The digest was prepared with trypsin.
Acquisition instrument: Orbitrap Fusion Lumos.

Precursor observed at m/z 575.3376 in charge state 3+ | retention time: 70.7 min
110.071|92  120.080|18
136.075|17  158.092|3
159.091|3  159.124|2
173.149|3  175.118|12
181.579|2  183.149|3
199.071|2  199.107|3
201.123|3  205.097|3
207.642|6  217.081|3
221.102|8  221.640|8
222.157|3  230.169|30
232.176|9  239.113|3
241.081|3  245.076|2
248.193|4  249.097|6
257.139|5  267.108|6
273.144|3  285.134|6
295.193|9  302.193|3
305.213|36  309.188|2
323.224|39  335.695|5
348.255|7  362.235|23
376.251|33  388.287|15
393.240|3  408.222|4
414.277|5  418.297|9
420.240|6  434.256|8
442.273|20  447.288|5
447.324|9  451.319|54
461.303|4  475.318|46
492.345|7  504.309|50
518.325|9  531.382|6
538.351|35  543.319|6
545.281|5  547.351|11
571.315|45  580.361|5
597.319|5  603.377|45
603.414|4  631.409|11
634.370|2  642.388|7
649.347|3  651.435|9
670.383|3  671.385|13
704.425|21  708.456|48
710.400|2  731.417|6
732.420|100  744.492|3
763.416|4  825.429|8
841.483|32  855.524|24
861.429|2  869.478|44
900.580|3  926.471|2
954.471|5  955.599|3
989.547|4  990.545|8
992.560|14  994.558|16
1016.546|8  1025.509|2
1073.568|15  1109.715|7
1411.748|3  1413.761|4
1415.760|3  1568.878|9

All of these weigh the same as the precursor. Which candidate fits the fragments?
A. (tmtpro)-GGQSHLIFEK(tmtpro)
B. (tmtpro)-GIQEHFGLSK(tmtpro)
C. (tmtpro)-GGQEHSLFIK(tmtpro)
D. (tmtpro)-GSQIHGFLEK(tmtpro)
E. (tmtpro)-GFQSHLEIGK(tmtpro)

Final answer: B, (tmtpro)-GIQEHFGLSK(tmtpro). Ion types: b and y; matched: 3 for A, 12 for B, 2 for C, 3 for D and 2 for E.

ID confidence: confident, 99%
Peak labels: {"110.071": "imm. H", "120.080": "imm. F", "201.123": "internal-LS", "205.097": "internal-FG", "239.113": "internal-EH-28", "249.097": "internal-EH-18", "257.139": "internal-HF-28", "267.108": "internal-EH", "285.134": "internal-HF", "305.213": "whole tag", "362.235": "b1", "447.324": "a2", "451.319": "y1", "475.318": "b2", "538.351": "y2", "603.377": "b3", "651.435": "y3", "704.425": "a4", "708.456": "y4", "732.420": "b4", "841.483": "a5", "855.524": "y5", "869.478": "b5", "1016.546": "b6", "1073.568": "b7"}